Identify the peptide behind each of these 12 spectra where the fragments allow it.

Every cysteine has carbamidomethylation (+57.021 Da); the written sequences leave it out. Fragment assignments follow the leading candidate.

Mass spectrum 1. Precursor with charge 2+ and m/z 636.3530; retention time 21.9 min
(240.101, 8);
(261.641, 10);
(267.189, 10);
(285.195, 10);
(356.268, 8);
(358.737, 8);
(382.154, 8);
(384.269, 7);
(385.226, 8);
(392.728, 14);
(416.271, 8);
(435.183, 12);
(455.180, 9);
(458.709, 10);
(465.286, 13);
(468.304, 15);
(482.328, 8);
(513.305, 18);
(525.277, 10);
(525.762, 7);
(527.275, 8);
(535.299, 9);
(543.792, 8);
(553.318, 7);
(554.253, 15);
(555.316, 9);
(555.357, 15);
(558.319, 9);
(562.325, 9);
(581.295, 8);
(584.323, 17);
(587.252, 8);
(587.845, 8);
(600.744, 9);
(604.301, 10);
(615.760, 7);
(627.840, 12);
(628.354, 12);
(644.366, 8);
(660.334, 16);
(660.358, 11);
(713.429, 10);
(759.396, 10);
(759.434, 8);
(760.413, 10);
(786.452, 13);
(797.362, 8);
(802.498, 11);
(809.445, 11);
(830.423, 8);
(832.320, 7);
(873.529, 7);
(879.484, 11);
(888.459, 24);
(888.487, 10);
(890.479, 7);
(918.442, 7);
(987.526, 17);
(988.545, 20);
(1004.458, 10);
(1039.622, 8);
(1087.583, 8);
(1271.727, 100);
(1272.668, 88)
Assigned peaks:
660.334 y5+
759.396 y6+ +V
888.459 y7+ +E
987.526 y8+ +V
543.792 y9++ +V
285.195 b3+ +GKV
513.305 b5+ +VE
627.840 precursor-NH3++
Plausible peptides:
#1 GKVVEVEDIQR (confidence 90%)

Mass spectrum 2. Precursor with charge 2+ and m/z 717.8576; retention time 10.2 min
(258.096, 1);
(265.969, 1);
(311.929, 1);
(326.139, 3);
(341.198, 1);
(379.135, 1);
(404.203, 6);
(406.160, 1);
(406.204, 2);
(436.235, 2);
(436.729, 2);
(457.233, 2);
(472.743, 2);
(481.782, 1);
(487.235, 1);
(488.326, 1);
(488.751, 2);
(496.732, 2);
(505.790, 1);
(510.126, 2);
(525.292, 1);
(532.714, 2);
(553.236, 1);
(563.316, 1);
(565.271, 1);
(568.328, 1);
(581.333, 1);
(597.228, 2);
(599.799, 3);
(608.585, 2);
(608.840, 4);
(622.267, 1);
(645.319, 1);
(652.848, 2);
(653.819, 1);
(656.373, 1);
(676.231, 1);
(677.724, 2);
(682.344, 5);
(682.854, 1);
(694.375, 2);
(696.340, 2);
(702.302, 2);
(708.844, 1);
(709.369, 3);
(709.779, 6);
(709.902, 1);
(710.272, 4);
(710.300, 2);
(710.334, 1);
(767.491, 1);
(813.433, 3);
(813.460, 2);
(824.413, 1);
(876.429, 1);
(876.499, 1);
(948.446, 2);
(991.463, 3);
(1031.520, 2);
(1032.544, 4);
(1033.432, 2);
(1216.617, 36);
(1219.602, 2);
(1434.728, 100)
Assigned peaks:
404.203 y3+ +PCK
876.429 y7+
991.463 y8+ +D
1216.617 y10+ +PK
682.344 y11++ +F
1031.520 b9+
487.235 y8-H2O++
599.799 y10-H2O++
708.844 precursor-H2O++
1434.728 precursor+
Plausible peptides:
#1 AFPKDDQTKPCK (confidence 90%)

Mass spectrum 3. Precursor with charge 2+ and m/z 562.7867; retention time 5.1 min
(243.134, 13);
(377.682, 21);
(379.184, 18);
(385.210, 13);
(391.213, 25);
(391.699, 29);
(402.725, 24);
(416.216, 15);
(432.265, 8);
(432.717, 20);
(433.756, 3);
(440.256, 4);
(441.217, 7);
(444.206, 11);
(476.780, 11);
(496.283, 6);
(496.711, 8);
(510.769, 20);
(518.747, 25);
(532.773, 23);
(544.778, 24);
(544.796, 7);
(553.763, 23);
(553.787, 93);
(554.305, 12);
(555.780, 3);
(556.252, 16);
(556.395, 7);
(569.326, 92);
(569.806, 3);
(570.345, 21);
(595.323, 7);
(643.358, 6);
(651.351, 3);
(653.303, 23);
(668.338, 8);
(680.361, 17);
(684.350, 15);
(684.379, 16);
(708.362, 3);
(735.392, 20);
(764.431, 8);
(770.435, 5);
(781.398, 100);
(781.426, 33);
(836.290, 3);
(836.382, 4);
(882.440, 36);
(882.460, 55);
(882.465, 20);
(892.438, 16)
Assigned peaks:
432.265 y3+ +REK
569.326 y4+ +H
684.350 y5+ +D
781.398 y6+ +P
882.440 y7+ +T
243.134 b2+ +EI
556.252 b5+ +TPD
432.717 y7-H2O++
416.216 b7-H2O++
553.787 precursor-H2O++
Plausible peptides:
#1 EITPDHREK (confidence 99%)

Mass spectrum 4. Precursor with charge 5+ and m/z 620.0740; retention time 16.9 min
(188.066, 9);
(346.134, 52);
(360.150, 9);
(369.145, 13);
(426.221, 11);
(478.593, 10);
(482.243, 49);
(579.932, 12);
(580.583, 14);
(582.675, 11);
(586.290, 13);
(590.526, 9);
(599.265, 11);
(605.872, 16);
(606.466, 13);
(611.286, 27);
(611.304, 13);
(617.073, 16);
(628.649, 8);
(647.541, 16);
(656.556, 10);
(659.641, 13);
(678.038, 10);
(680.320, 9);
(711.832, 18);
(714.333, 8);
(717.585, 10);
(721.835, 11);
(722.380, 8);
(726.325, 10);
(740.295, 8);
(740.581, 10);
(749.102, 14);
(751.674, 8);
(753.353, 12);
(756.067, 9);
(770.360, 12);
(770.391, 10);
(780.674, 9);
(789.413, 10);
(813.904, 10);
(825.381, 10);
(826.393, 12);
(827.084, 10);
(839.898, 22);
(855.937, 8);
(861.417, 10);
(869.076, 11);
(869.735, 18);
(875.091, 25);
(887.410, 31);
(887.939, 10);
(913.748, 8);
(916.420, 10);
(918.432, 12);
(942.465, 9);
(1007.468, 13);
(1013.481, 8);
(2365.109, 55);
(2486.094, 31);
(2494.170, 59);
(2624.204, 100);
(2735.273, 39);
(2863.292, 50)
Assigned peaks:
482.243 y4+
611.286 y5+ +E
887.410 y15++
2365.109 y20+
2494.170 y21+ +E
346.134 b3+ +SEE
2486.094 b21+
2863.292 y24-NH3+
Plausible peptides:
#1 SEEQEEGSYRKPSYGRSEEQEEGSYR (confidence 60%)
#2 other (confidence 40%)

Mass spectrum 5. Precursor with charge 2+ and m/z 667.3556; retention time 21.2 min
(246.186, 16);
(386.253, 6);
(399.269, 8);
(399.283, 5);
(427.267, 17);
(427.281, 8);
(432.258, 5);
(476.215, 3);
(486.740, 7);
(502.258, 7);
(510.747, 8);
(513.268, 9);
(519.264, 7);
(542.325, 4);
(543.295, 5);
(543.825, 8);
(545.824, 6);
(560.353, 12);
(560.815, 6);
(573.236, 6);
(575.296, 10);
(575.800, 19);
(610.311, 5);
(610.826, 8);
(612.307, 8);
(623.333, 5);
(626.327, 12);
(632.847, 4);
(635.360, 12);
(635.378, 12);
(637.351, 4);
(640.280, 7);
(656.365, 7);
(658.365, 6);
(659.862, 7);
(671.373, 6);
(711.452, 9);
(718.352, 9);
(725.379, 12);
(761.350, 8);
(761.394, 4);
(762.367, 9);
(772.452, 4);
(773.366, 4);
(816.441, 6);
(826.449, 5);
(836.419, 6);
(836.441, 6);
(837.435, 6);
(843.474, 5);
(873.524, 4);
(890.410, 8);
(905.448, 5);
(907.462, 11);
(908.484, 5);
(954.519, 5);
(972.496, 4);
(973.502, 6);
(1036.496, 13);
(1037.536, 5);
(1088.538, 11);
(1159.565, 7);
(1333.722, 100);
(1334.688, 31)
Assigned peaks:
246.186 y2+ +VK
836.419 y7+
907.462 y8+ +A
1036.496 y9+ +E
575.296 y10++ +I
973.502 b9+
1088.538 b10+ +D
542.325 y5-H2O+
671.373 y6-H2O+
972.496 y9-CH4SO+
543.295 y10-CH4SO++
623.333 y11-NH3++
635.360 precursor-CH4SO++
Plausible peptides:
#1 ALIEAM[+15.9949]EKADVK (confidence 90%)

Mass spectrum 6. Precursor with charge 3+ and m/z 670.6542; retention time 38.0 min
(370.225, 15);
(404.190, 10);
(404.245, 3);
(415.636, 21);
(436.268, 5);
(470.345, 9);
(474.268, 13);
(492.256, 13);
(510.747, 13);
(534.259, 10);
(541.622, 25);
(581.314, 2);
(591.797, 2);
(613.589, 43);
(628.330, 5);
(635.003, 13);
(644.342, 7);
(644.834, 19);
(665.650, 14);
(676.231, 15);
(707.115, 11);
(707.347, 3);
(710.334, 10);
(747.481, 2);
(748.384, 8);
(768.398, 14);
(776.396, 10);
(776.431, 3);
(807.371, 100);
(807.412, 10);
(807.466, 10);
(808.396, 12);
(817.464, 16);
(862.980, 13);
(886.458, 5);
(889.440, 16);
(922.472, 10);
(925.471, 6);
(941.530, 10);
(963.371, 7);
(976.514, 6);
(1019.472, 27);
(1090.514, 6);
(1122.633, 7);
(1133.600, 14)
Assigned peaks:
807.371 y7+
404.190 y7++
534.259 b4+
776.396 b6+ +EI
1019.472 b9+ +GAD
1090.514 b10+ +A
Plausible peptides:
#1 KFEEEIGADALPEEYGGR (confidence 90%)

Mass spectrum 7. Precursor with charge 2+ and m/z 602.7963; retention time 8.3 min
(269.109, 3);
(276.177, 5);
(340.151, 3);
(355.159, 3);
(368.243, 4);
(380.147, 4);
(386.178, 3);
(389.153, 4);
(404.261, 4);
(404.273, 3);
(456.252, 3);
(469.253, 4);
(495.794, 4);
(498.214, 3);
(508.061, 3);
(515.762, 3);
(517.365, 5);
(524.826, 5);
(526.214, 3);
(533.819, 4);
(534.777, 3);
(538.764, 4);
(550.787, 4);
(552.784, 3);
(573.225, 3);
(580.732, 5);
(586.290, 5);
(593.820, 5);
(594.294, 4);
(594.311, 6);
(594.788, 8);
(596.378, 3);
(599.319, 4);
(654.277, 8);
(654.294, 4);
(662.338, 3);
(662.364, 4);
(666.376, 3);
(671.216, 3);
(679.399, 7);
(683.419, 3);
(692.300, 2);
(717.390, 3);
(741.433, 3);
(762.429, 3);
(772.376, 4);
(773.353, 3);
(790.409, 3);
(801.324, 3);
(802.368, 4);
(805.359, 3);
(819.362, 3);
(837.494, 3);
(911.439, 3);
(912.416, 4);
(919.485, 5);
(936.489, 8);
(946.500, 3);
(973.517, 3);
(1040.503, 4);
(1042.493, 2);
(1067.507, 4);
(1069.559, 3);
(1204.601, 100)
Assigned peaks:
404.261 y3+ +KEK
936.489 y7+
1067.507 y8+ +M
269.109 b2+ +HM
526.214 b4+ +QE
654.277 b5+ +Q
801.324 b6+ +F
662.364 y5-NH3+
790.409 y6-H2O+
380.147 b3-NH3+
911.439 b7-H2O+
912.416 b7-NH3+
498.214 a4+
773.353 a6+
594.294 precursor-NH3++
Plausible peptides:
#1 HMQEQFKEK (confidence 90%)

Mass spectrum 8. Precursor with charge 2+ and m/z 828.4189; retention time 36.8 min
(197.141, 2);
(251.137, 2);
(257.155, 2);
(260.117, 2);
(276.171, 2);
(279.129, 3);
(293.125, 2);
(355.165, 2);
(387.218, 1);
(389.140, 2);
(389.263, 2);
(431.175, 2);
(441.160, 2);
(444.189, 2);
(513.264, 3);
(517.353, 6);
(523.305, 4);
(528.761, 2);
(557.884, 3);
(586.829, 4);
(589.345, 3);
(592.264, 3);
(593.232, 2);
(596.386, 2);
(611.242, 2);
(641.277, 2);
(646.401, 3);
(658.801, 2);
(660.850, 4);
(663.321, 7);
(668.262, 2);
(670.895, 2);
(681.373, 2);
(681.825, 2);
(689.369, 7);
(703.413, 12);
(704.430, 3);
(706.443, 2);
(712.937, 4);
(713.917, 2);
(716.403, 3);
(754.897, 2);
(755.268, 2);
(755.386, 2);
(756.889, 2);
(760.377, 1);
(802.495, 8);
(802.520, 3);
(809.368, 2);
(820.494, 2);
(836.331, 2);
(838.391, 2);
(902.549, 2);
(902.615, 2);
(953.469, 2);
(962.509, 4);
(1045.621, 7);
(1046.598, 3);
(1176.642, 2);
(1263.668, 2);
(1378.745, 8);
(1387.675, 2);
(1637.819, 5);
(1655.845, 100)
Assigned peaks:
276.171 y2+ +TR
389.263 y3+ +I
517.353 y4+ +K
646.401 y5+ +E
703.413 y6+ +G
802.495 y7+ +V
1045.621 y10+ +GSV
523.305 y10++
1176.642 y11+ +M
1263.668 y12+ +S
660.850 y13++ +G
689.369 y14++ +G
754.897 y15++ +M
611.242 b6+
668.262 b7+ +G
593.232 b6-H2O+
836.331 b9-H2O+
681.825 b14-H2O++
1655.845 precursor+
Plausible peptides:
#1 FMGGSMGSVVGEKITR (confidence 99%)

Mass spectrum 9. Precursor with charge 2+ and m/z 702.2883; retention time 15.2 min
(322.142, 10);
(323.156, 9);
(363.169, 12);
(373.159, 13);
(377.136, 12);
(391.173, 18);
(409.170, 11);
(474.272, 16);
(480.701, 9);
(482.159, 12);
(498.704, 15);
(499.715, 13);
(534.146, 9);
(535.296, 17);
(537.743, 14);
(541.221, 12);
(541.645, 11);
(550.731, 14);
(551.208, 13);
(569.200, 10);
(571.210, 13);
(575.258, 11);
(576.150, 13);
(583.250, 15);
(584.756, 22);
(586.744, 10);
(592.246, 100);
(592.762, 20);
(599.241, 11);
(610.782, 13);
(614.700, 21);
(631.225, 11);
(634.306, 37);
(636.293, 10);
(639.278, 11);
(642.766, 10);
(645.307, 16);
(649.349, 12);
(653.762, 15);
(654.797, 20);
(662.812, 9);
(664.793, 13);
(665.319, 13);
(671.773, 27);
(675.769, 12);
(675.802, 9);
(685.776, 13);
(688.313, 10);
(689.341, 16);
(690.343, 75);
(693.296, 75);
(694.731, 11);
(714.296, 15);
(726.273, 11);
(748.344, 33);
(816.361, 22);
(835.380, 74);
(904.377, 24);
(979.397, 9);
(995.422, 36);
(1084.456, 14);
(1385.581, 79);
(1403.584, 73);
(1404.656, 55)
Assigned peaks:
474.272 y4+
634.306 y5+ +C
748.344 y6+ +N
835.380 y7+ +S
995.422 y8+ +C
592.246 y10++ +TS
322.142 b3+ +GYT
409.170 b4+ +S
569.200 b5+ +C
583.250 y10-H2O++
693.296 precursor-H2O++
1403.584 precursor+
Plausible peptides:
#1 GYTSCSNCGIER (confidence 99%)

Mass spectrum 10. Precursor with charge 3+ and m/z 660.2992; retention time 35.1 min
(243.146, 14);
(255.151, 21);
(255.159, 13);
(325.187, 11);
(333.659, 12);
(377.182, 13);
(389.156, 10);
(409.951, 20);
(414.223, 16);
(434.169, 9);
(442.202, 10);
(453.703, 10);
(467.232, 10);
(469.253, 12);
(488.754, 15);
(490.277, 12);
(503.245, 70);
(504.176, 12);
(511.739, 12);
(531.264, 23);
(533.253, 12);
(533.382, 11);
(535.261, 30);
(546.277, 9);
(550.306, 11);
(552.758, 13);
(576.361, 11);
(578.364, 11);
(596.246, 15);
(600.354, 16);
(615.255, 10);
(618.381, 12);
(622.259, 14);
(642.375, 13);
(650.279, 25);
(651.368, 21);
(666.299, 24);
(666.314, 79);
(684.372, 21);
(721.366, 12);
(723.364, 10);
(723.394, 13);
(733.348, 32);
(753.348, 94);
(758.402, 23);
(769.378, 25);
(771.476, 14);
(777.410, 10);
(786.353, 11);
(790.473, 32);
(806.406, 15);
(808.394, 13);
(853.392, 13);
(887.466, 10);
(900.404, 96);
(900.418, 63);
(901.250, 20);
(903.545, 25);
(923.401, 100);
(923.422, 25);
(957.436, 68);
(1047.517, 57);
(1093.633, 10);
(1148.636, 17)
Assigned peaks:
503.245 y4+
666.299 y5+ +Y
333.659 y5++
753.348 y6+ +S
900.404 y7+ +F
957.436 y8+ +G
853.392 y15++
531.264 b4+
923.401 b8+
511.739 b9++ +V
255.151 y2-NH3+
442.202 y7-NH3++
733.348 b6-H2O+
Plausible peptides:
#1 CLKEYGGDVGFSYCAPR (confidence 99%)

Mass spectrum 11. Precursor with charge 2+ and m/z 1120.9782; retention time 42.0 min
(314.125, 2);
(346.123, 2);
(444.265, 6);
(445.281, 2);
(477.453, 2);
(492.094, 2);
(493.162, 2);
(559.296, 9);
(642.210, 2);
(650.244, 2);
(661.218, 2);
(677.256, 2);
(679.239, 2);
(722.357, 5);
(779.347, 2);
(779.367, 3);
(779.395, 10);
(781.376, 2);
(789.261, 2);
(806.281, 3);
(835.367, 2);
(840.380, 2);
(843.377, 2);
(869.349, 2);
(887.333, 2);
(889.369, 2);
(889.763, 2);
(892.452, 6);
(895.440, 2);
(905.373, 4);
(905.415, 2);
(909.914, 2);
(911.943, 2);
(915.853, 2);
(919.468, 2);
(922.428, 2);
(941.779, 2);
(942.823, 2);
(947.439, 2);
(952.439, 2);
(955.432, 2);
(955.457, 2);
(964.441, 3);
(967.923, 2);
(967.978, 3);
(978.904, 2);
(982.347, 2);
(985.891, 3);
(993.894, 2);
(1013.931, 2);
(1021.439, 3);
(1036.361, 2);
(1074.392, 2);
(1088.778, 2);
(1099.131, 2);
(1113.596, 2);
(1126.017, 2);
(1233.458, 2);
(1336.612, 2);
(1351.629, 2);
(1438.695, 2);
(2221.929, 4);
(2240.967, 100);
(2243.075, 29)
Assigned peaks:
444.265 y4+
559.296 y5+ +D
722.357 y6+ +Y
779.367 y7+ +G
892.452 y8+ +L
1336.612 y12+
955.432 y17++
677.256 b6+
806.281 b7+ +E
905.373 b8+ +V
314.125 b3-H2O+
789.261 b7-NH3+
887.333 b8-H2O+
2240.967 precursor+
Plausible peptides:
#1 EAMCNAEVDDDVLGYDPTAR (confidence 90%)

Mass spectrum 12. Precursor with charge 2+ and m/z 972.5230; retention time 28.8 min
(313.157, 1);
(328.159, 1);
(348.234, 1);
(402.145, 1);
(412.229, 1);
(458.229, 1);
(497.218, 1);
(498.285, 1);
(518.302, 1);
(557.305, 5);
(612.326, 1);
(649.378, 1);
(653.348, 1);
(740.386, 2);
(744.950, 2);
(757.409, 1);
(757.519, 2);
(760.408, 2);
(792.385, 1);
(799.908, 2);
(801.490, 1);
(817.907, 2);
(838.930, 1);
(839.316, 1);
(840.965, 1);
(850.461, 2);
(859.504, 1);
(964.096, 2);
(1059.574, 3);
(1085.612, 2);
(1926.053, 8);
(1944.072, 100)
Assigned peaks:
518.302 y5+
760.408 y7+ +NQ
458.229 b4+
757.409 b7+ +VIS
653.348 b6-NH3+
740.386 b7-NH3+
Plausible peptides:
#1 ETNLVISKAEVNQGNTVK (confidence 60%)
#2 other (confidence 40%)

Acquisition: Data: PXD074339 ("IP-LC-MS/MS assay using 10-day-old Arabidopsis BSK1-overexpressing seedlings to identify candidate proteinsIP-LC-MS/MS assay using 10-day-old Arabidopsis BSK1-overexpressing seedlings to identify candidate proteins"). The sample originates from Arabidopsis thaliana. Experimental condition: material: seedlings; time: 10 days; extract: anti-GFP immunoprecipitation. The enzyme used for digestion was trypsin. Fragmentation was carried out by CID, with timsTOF Pro as the instrument.